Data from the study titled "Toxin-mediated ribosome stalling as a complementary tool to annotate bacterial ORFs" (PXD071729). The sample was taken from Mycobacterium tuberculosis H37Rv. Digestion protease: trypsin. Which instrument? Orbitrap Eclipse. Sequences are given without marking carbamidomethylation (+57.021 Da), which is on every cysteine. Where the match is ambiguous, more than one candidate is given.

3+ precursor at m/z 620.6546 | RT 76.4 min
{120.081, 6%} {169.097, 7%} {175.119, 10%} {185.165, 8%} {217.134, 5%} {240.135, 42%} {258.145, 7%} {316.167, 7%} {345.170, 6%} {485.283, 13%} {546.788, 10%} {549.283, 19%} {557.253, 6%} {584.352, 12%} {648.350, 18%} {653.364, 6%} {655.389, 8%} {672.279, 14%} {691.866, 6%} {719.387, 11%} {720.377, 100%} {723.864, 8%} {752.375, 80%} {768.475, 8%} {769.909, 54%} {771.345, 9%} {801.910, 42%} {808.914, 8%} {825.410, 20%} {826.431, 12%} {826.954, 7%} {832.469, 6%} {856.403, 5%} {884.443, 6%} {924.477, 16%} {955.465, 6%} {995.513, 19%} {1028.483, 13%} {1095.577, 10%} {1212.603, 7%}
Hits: {"GSLVGMRPDDLAVQM[Oxidation]VR": 0.99}
Chemical formula: C77H134N24O25S2 | Precursor mass error: +1.4 ppm | Intensity explained: 74% | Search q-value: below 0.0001 | From protein: Probable beta-ketoacyl CoA thiolase FadA3 (fadA3, O53422)
Explained peaks:
{120.081, 6%}[?] {169.097, 7%}[?] {175.119, 10%}[y(1)] {185.165, 8%}[?] {217.134, 5%}[?] {240.135, 42%}[b(3)-H2O] {258.145, 7%}[b(3)] {316.167, 7%}[y(5)-NH3++] {345.170, 6%}[internal GMR] {485.283, 13%}[y(4)-CH4SO] {546.788, 10%}[?] {549.283, 19%}[y(4)] {557.253, 6%}[?] {584.352, 12%}[y(5)-CH4SO] {648.350, 18%}[y(5)] {653.364, 6%}[?] {655.389, 8%}[y(6)-CH4SO] {672.279, 14%}[?] {691.866, 6%}[y(12)-CH4SO++] {719.387, 11%}[y(6)] {720.377, 100%}[b(14)++] {723.864, 8%}[y(12)++] {752.375, 80%}[y(13)++] {768.475, 8%}[y(7)-CH4SO] {769.909, 54%}[y(14)-CH4SO++] {771.345, 9%}[?] {801.910, 42%}[y(14)++] {808.914, 8%}[?] {825.410, 20%}[?] {826.431, 12%}[?] {826.954, 7%}[?] {832.469, 6%}[y(7)] {856.403, 5%}[?] {884.443, 6%}[?] {924.477, 16%}[?] {955.465, 6%}[?] {995.513, 19%}[?] {1028.483, 13%}[b(10)] {1095.577, 10%}[y(10)-CH4SO] {1212.603, 7%}[b(12)]